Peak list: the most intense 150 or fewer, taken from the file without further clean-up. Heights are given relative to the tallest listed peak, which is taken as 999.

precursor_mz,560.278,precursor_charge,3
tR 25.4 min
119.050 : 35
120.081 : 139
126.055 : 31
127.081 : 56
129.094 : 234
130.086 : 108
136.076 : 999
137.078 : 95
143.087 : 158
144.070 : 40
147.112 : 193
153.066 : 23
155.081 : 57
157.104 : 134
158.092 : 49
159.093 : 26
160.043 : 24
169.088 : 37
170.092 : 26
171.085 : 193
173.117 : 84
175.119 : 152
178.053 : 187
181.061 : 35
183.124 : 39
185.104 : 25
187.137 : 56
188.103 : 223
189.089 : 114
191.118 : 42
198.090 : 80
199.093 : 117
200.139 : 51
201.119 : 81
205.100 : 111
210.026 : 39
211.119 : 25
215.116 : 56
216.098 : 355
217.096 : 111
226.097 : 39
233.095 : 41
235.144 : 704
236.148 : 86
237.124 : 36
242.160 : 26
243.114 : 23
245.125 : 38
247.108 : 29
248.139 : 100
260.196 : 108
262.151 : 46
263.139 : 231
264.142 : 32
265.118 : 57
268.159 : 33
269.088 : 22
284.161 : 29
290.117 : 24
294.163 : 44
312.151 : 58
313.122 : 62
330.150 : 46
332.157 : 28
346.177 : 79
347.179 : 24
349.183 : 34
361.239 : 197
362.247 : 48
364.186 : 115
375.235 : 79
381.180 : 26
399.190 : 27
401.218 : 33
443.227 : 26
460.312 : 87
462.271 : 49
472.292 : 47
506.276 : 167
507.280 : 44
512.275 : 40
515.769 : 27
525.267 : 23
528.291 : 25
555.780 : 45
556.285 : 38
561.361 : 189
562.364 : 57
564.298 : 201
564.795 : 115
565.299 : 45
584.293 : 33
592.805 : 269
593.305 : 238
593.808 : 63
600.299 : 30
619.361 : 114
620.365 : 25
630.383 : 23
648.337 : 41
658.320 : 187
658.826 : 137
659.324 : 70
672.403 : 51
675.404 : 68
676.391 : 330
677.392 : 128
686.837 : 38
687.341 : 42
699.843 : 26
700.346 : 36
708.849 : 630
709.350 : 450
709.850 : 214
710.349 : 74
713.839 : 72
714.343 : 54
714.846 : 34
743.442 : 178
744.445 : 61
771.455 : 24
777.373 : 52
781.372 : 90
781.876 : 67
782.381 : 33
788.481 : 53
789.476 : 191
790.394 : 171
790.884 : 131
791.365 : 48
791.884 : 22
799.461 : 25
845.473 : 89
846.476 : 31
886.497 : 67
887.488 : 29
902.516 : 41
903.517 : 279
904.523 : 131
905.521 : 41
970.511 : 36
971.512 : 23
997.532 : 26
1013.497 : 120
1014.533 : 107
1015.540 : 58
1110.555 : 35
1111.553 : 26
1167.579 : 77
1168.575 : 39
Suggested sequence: VYTMGPPREE(+57.02)LSSR
Posterior probability: 55%
Alternatives: VYTMGPPRE(+57.02)ELSSR (prob. 35%)
Precursor neutral mass: 1677.812 Da
Identified fragments, taking the likeliest candidate: 136.076 -> imm(Y), 137.078 -> imm(Y) M+1, 155.081 -> int. GP, 158.092 -> y1-NH3, 175.119 -> y1, 205.100 -> int. TM-CO, 233.095 -> int. TM, 235.144 -> a2, 236.148 -> a2 M+1, 237.124 -> int. YT-CO, 245.125 -> b2-H2O, 247.108 -> int. YT-H2O, 262.151 -> y2, 263.139 -> b2, 264.142 -> b2 M+1, 265.118 -> int. YT, 290.117 -> int. TMG, 332.157 -> y3-NH3, 346.177 -> b3-H2O, 347.179 -> b3-H2O M+1, 349.183 -> y3, 364.186 -> b3, 462.271 -> y4, 515.769 -> y8++, 555.780 -> y9-NH3++, 556.285 -> y9-NH3++ M+1, 564.298 -> y9++, 564.795 -> y9++ M+1, 565.299 -> y9++ M+2, 584.293 -> y10-NH3++, 592.805 -> y10++, 593.305 -> y10++ M+1, 593.808 -> y10++ M+2, 648.337 -> y5, 658.320 -> y11++, 658.826 -> y11++ M+1, 659.324 -> y11++ M+2, 699.843 -> y12-H2O++, 700.346 -> b12-H2O++, 708.849 -> y12++, 709.350 -> y12++ M+1, 709.850 -> y12++ M+2, 710.349 -> y12++ M+3, 777.373 -> y6, 781.372 -> y13-H2O++, 781.876 -> y13-H2O++ M+1, 782.381 -> y13-H2O++ M+2, 1013.497 -> b9-H2O, 1110.555 -> y9-NH3, 1111.553 -> y9-NH3 M+1, 1167.579 -> y10-NH3, 1168.575 -> y10-NH3 M+1

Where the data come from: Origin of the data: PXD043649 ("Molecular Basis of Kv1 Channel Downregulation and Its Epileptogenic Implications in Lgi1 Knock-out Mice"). Material from Mus musculus was analysed. Recorded for this sample: extract: anti-Kv1.2 immunoprecipitate (CHAPS-solubilised). For digestion, trypsin was used. Mass spectrometer used: Q Exactive.